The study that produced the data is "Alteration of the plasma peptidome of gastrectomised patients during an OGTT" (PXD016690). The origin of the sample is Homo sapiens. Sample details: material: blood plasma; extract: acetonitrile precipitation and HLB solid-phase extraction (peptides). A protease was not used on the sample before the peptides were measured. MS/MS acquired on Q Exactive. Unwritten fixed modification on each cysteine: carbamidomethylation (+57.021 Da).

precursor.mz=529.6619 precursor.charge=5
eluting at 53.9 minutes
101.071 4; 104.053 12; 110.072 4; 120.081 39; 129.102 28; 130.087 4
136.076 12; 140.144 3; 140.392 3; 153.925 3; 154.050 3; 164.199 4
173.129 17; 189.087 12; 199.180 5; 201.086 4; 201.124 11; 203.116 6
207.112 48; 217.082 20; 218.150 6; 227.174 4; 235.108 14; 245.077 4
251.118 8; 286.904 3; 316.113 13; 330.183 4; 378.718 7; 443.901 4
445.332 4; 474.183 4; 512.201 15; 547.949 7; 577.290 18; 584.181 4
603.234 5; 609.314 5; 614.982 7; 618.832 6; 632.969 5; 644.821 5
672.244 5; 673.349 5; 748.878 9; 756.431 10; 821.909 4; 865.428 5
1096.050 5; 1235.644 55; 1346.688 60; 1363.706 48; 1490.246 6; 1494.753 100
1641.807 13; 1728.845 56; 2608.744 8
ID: SEAEDASLLSFMQGYMKHATKTAK
Confidence: 0.90
Calculated monoisotopic mass: 2643.2673 Da; Intensity explained: 79%; Protein match: Apolipoprotein C-III (APOC3, P02656); Order not shown by the fragments: S1-E2, A3-A6, S7-L9, G14-K17, H18-T22, A23-K24
Peak assignments:
101.07  imm Q
104.05  imm M
110.07  imm H
120.08  imm F
129.10  y1-H2O
130.09  y1-NH3
136.08  imm Y
189.09  a2
199.18  internal-LL-CO
201.09  internal-EA
201.12  y2-NH3
207.11  internal-SF-CO
217.08  b2
218.15  y2
227.17  internal-LL
235.11  internal-SF
245.08  internal-ED
316.11  internal-AED
378.72  y7 2+
547.95  y14 3+
603.23  b6
609.31  y11-H2O 2+
672.24  b7-H2O
673.35  y12-H2O 2+
756.43  y7
1235.64  y11
1346.69  y12-NH3
1363.71  y12
1494.75  y13
1641.81  y14
1728.85  y15